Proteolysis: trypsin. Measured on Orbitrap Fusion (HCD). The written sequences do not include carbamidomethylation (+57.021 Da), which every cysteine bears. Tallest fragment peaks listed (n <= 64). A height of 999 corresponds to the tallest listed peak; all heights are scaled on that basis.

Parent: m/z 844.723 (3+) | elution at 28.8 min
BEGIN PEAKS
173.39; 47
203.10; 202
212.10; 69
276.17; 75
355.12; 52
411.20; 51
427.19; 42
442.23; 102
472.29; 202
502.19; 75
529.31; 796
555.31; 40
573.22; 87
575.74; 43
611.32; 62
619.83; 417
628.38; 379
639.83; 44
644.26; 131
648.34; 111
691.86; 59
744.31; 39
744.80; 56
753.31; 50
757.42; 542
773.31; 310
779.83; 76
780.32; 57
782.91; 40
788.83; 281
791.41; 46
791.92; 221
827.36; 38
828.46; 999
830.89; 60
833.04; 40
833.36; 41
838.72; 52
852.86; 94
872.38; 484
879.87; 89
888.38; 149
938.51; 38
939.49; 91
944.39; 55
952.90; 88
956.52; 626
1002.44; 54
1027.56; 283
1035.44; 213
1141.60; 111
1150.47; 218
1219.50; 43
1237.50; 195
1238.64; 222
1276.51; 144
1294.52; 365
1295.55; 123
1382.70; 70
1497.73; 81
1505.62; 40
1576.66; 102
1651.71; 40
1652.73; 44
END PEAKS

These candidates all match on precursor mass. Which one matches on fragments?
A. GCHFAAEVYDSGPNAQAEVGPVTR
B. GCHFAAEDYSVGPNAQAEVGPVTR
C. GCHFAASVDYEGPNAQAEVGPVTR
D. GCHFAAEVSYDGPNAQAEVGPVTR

A

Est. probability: 99%
Labelled peaks:
828.46: y8
529.31: y5
956.52: y9
757.42: y7
872.38: b8
619.83: y12++
628.38: y6
1294.52: b12
773.31: b7
1027.56: y10
788.83: b15++
1238.64: y12
1150.47: b10
1035.44: b9
472.29: y4
1237.50: b11
888.38: b17++
1276.51: b12-H2O
644.26: b6
648.34: y13++
1141.60: y11
1576.66: b15
852.86: b16++
939.49: y9-NH3
879.87: b17-NH3++
952.90: b18++
573.22: b5
1497.73: y15
779.83: b15-H2O++
502.19: b4
276.17: y2
1382.70: y14
212.10: internal PN
611.32: y12-NH3++
691.86: y14++
780.32: b15-NH3++
744.80: b14-NH3++
944.39: b18-NH3++
1002.44: b19++
355.12: b3
838.72: prec-H2O+++
411.20: internal PNAQ
753.31: b14++
639.83: y13-NH3++
575.74: b10++
1219.50: b11-H2O
1505.62: b14
744.31: b14-H2O++
938.51: y9-H2O